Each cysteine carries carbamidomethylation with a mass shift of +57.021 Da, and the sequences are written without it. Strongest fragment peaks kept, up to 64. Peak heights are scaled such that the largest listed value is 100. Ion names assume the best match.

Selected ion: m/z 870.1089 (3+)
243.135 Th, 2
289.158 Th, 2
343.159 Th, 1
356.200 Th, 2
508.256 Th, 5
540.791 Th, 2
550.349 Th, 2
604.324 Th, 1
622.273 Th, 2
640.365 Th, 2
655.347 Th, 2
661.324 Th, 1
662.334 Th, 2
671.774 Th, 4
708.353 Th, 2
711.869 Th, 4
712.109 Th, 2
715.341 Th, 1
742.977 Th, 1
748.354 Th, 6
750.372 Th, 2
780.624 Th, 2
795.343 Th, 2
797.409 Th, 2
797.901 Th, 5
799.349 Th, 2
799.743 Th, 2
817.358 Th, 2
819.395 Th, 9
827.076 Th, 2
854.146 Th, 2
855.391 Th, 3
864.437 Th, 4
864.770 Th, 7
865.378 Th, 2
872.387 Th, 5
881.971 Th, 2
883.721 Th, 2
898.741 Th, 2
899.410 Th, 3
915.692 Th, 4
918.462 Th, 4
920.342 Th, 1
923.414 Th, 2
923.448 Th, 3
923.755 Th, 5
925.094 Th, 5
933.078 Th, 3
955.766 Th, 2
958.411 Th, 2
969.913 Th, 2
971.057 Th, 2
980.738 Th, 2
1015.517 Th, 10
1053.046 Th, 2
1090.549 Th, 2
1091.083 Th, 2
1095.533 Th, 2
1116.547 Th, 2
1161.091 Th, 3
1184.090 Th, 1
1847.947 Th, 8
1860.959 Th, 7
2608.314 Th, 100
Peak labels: y3 +GGR = 289.16, y7 = 661.32, y8 +S = 748.35, y9 +A = 819.40, y10 +V = 918.46, y11 +P = 1015.52, y11^2+ = 508.26, y19 = 1847.95, y22^2+ +GKF = 1090.55, b2 +IE = 243.14, b13^2+ = 711.87, b15^2+ +GN = 797.41, b18 +PVA = 1860.96, y21-18^2+ = 1053.05, p-17^3+ = 864.44, p = 2608.31, internal-LDGG = 343.16, p-17^3+ isotope = 864.77
ID: IEADGKFPHLLSNGNPVASGSLDGGR
Confidence in the match: 90%
Theoretical neutral mass: 2607.3041 Da | Explained intensity: 62% | Cleavages seen: 10 of 25 | Protein match: Aminopeptidase N (pepN, P37893) | Residues: 148-173 | Taxon: Caulobacter vibrioides | Observed mass: 2607.305 Da

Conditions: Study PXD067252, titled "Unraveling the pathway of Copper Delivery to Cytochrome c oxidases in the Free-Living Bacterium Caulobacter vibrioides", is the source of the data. Sample: Caulobacter vibrioides NA1000. Conditions of this sample: strain: NA1000; material: whole cells. Digestion protease: trypsin. The peptides were measured on timsTOF Pro.